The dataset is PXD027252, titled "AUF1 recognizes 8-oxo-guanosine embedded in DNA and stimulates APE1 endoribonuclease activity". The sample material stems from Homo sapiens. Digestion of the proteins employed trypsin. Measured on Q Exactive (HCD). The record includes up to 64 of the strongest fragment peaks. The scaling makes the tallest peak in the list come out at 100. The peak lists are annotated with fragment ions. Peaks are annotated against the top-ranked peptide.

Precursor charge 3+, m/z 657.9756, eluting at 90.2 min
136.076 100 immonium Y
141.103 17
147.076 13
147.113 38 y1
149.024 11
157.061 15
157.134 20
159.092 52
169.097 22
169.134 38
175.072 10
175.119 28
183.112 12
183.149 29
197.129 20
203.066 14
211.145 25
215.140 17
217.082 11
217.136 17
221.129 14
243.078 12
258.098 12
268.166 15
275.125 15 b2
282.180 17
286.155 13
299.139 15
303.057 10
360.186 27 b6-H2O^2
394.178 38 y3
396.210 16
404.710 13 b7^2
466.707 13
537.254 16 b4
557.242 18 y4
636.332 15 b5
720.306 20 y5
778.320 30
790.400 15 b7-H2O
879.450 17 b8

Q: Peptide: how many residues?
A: A total of 16 residues.

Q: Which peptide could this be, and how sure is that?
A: HHVYVTAALMEYYC(+57.02)SK
Reliability: 99%

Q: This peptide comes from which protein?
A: Cleavage stimulation factor subunit 3 (CSTF3, Q12996), residues 409 to 424.

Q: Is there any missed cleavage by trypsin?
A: There are none.